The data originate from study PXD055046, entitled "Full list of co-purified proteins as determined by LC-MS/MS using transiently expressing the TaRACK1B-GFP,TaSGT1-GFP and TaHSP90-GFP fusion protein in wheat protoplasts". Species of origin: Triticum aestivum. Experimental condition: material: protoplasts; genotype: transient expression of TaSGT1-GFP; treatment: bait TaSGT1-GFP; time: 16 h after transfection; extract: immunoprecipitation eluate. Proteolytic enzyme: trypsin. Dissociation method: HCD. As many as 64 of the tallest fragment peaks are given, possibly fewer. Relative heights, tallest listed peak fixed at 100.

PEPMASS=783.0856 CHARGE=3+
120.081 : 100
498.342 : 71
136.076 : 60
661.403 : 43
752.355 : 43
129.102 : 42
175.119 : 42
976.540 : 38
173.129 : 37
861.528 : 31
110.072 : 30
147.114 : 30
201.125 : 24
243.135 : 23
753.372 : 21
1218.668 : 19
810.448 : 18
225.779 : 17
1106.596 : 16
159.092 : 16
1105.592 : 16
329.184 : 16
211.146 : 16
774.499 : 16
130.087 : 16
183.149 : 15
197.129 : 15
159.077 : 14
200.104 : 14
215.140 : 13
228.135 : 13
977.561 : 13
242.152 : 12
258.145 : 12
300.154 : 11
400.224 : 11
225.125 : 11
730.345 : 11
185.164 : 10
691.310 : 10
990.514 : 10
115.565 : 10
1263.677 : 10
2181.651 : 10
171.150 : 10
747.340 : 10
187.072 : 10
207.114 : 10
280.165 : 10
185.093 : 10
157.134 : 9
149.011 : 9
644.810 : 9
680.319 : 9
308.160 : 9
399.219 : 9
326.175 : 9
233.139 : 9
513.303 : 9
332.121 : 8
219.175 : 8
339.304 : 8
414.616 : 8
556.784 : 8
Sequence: SLQALEGVAMELEDSLYPLLR, 0.45 / SIQALEGVAMELEDSLYPLLR, 0.45
Neutral mass: 2346.235 Da
Interpreted peaks, taking the likeliest candidate:
136.076	imm. Y
173.129	a2
175.119	y1
201.125	b2
228.135	internal-GVA
300.154	internal-LEG
329.184	b3
400.224	b4
498.342	y4
513.303	b5
661.403	y5
774.499	y6
861.528	y7
976.540	y8
1105.592	y9
1106.596	y9 isotope
1218.668	y10